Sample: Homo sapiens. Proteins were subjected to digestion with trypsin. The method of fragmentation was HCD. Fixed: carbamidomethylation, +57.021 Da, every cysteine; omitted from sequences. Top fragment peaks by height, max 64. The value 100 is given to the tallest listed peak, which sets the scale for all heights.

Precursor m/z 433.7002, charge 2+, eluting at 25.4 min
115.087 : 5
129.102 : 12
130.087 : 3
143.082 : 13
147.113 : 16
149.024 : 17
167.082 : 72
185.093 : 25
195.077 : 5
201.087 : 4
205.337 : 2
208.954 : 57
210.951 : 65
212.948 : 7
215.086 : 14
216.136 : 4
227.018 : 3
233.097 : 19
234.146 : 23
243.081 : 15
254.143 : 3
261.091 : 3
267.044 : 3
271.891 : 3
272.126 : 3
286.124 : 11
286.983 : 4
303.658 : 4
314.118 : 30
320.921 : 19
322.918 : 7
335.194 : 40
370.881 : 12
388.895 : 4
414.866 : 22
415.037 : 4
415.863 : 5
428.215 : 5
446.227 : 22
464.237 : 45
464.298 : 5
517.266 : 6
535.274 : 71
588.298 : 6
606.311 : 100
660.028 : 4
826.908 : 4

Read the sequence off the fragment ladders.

Since the precursor at m/z 433.7002 has charge 2+, its neutral mass is 865.386 Da.

The y ions, taken from the C-terminus, build up from water plus a proton (19.018):
y1 147.113: +128.095 = K
y2 234.146: +87.033 = S
y3 335.194: +101.048 = T
y4 464.237: +129.043 = E
y5 535.274: +71.037 = A
y6 606.311: +71.037 = A
Remainder from the last y ion to MH+: 260.08 = a gap that fits E + M (order open)

What the steps support is [260.08]AAETSK; they leave the rest open.

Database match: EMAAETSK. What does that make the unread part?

EM accounts for the 260.08 gap (calc. 260.083).
The peptide's calculated mass is 865.385 Da.

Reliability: 0.99
Fragment ions: 115.087 -> AA-CO internal, 129.102 -> y1-H2O, 130.087 -> y1-NH3, 143.082 -> AA internal, 147.113 -> y1, 201.087 -> AE internal, 216.136 -> y2-H2O, 233.097 -> a2, 234.146 -> y2, 243.081 -> b2-H2O, 261.091 -> b2, 272.126 -> AAE internal, 303.658 -> y6²⁺, 314.118 -> b3-H2O, 335.194 -> y3, 446.227 -> y4-H2O, 464.237 -> y4, 517.266 -> y5-H2O, 535.274 -> y5, 588.298 -> y6-H2O, 606.311 -> y6